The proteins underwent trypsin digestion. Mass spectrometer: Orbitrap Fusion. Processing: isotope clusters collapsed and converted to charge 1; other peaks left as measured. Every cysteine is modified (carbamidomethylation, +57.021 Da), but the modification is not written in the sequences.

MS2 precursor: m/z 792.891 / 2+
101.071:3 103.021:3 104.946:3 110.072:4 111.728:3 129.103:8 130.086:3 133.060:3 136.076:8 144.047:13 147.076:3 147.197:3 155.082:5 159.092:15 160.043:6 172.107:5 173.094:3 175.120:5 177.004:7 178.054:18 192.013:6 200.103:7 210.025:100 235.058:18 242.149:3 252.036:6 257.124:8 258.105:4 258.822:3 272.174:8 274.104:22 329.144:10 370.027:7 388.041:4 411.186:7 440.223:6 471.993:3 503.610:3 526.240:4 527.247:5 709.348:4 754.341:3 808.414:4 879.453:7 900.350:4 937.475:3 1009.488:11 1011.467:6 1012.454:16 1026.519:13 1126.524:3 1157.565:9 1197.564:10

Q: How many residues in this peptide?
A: Length: 13 residues.

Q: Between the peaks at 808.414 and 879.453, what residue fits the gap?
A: Peak-to-peak difference 71.039; matches alanine (A), residue mass 71.037.

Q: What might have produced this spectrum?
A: QAEVMFAVHNWPR [0.99]

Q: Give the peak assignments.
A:
101.07 a(1)
110.07 imm H
159.09 imm W
172.11 a(2)
175.12 y(1)
200.10 b(2)
272.17 y(2)
329.14 b(3)
411.19 b(4)-NH3
709.35 y(5)
808.41 y(6)
879.45 y(7)
1009.49 y(8)-NH3
1026.52 y(8)
1157.57 y(9)

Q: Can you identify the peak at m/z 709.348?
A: m/z 709.348 corresponds to y(5), i.e. the last 5 residues (HNWPR), charge 1+.